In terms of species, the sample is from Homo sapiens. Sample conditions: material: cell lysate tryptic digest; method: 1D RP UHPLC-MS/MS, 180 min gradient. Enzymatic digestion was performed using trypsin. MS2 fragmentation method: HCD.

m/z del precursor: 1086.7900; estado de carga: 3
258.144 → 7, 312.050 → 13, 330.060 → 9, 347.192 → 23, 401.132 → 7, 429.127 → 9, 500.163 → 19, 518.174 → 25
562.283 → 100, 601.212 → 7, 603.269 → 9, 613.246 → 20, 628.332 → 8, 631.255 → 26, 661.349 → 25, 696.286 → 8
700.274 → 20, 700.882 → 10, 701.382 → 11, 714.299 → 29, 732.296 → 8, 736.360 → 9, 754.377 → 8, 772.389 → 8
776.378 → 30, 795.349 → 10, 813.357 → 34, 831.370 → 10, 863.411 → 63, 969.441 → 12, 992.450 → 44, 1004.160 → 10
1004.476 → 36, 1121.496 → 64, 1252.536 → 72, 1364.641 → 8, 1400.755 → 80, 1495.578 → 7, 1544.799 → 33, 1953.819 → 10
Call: ESDDALTVNEETSEENNQMEESDVSQAEK as its M+1 isotope
Reliability: high
Modified residues: none
Molecular formula: C127H201N35O63S
Monoisotopic mass: 3256.3321 Da
Bonds covered: 13 of 28
Taxon: Homo sapiens
Residues the ladder does not order: E1-A5, N9-T12, S13-Q18, S25-Q26, A27-K29
Explained peaks: {"347.192": "y3", "562.283": "y5", "661.349": "y6", "776.378": "y7", "863.411": "y8", "992.450": "y9", "1121.496": "y10", "1252.536": "y11", "1953.819": "y17", "518.174": "b5", "631.255": "b6", "732.296": "b7", "831.370": "b8", "258.144": "y2-H2O", "429.127": "b4-H2O", "500.163": "b5-H2O", "613.246": "b6-H2O", "714.299": "b7-H2O", "813.357": "b8-H2O"}